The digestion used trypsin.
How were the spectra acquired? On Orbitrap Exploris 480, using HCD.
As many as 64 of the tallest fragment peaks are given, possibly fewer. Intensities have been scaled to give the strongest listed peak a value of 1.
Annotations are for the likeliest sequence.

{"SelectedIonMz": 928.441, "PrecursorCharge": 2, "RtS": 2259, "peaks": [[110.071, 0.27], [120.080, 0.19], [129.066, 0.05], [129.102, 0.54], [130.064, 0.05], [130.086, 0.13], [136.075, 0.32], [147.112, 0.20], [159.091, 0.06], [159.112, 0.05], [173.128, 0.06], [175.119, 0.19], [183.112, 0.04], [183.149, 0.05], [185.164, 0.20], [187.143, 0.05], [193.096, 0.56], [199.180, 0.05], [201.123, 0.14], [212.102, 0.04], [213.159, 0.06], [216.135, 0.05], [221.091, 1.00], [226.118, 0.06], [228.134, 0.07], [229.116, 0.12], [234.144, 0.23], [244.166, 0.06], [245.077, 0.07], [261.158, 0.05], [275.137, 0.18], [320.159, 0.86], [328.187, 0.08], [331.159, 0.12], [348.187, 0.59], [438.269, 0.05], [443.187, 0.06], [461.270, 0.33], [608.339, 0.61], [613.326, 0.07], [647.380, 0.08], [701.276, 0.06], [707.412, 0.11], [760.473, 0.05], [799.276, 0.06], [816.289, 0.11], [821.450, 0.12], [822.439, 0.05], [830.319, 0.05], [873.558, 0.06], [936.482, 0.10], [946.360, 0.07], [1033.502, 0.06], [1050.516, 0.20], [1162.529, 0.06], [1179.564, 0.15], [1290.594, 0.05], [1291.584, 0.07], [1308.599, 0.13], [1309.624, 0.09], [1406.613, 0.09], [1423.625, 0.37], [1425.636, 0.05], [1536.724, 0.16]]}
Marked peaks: {"147.112": "y(1)", "234.144": "y(2)", "348.187": "y(3)", "461.270": "y(4)", "608.339": "y(5)", "707.412": "y(6)", "821.450": "y(7)", "936.482": "y(8)", "1050.516": "y(9)", "1179.564": "y(10)", "1308.599": "y(11)", "1423.625": "y(12)", "1536.724": "y(13)", "221.091": "b(2)", "320.159": "b(3)", "129.102": "y(1)-H2O", "130.086": "y(1)-NH3", "216.135": "y(2)-H2O", "331.159": "y(3)-NH3", "1033.502": "y(9)-NH3", "1162.529": "y(10)-NH3", "1290.594": "y(11)-H2O", "1291.584": "y(11)-NH3", "1406.613": "y(12)-NH3", "193.096": "a(2)", "185.164": "int VI-CO", "201.123": "int ID-CO", "213.159": "int VI", "228.134": "int IN", "229.116": "int ID", "245.077": "int DE", "261.158": "int FI", "328.187": "int VID", "443.187": "int NDNV", "120.080": "F immonium", "136.075": "Y immonium"}
Peptide candidates:
1) GYVIDEENDNVFINSK (0.90)
Modifications: none
Molecular formula: C81H122N20O30
Cleavages seen: 14 of 15
Measured neutral mass: 1854.867 Da